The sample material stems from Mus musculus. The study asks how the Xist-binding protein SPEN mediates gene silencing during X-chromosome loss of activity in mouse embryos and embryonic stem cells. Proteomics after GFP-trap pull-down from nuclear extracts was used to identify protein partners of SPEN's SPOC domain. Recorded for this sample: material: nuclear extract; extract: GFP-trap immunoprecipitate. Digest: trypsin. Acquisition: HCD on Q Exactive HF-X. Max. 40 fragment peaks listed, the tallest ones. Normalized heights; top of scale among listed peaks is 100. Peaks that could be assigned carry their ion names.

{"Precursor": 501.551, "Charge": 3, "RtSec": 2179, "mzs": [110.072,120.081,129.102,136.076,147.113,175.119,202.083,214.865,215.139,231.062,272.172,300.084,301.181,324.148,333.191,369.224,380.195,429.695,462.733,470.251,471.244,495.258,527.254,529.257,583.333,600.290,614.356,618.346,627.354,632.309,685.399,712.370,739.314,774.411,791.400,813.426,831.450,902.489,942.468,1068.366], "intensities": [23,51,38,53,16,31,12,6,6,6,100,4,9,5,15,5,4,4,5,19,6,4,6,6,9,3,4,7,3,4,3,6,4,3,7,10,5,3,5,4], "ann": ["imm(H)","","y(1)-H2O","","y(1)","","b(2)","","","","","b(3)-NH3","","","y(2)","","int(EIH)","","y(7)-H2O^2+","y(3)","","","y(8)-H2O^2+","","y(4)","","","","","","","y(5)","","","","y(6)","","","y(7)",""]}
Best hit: SNDDEETEIHWK, probability 99%
Matched intensity: 33%
Backbone bonds with an ion: 8 of 11
Source protein: Protein TASOR (Tasor, Q69ZR9)
Residues: 899-910
Protein's organism: Mus musculus
Measured neutral mass: 1501.631 Da